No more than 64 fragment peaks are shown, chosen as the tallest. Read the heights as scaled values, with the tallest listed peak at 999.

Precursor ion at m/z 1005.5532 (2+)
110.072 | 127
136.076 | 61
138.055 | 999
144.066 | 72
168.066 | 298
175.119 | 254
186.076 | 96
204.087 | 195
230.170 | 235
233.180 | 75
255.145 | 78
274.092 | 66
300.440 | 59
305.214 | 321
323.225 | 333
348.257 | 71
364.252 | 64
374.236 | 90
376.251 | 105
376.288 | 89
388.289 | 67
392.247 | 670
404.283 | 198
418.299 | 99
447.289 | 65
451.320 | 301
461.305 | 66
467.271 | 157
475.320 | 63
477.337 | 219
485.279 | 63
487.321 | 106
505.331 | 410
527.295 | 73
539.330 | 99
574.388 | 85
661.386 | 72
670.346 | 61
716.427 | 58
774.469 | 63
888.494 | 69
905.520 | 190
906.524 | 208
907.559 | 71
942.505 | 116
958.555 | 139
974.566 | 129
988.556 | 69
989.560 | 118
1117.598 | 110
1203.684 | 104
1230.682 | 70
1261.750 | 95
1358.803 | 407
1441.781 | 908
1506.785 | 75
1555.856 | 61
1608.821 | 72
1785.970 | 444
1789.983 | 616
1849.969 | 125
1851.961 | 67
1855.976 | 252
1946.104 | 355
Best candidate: [TMTpro]-SIPNLEM[Oxidation]PPATGPLPR
Confidence: 0.90
Mods: a TMTpro tag on the N-terminus and oxidation on M7
Calculated monoisotopic mass: 2009.0940 Da
Explained intensity: 36%
Protein: Sickle tail protein homolog (KIAA1217, Q5T5P2)
Species: Homo sapiens
Precursor neutral mass: 2009.092 Da
Marked peaks: {"y1": 175.119, "y2-17": 255.145, "cleaved tag": 305.214, "a1": 364.252, "b1": 392.247, "a2": 477.337, "b2-18": 487.321, "b2": 505.331, "y5": 539.330, "a3": 574.388, "b4": 716.427, "y9-17": 888.494, "y9": 905.520, "y9 13C": 906.524, "b6": 958.555, "y10-64": 988.556, "y11-64": 1117.598, "y12-64": 1230.682, "y14-64": 1441.781, "b13-17": 1608.821}

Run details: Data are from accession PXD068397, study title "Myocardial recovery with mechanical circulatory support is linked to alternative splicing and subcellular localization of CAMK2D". Sample: Homo sapiens. The proteins had been digested by trypsin. Data acquired on Q Exactive HF-X. These are deconvoluted peaks, so an ion of higher charge, the precursor included, can appear at its 1+ m/z.